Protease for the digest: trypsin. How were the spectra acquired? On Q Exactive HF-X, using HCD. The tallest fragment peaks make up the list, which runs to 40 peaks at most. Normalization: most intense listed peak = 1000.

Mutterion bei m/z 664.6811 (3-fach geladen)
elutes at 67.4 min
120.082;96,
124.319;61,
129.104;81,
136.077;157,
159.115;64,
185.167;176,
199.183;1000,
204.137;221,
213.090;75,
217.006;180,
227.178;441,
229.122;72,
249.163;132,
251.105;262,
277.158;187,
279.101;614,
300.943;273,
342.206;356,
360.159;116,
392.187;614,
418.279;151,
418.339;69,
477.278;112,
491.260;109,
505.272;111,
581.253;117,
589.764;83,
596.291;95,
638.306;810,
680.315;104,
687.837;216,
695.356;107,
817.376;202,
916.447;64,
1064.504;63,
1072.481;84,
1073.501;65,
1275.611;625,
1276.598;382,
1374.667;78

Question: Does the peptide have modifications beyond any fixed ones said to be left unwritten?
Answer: None.

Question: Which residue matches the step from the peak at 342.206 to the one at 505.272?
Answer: A difference of 163.066 is observed; it matches tyrosine (Y), residue mass 163.063.

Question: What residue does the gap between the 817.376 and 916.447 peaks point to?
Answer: The separation is 99.071, consistent with valine (V) at residue mass 99.068.

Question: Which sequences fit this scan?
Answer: LLDYIVPDFVHVMMDGK
Probability correct: 0.99
Not ruled out: none in contention

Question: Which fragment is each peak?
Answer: 120.082: imm. F | 129.104: y1-H2O | 136.077: imm. Y | 199.183: a2 | 204.137: y2 | 213.090: PD internal | 227.178: b2 | 229.122: LD internal | 249.163: YI-CO internal | 251.105: DY-CO internal | 277.158: YI internal | 279.101: DY internal | 342.206: b3 | 360.159: PDF internal | 392.187: LDY internal | 477.278: a4 | 505.272: b4 | 581.253: y5 | 596.291: PDFVH internal | 638.306: y11^2 | 680.315: y6 | 687.837: y12^2 | 695.356: PDFVHV internal | 817.376: y7 | 916.447: y8 | 1275.611: y11 | 1374.667: y12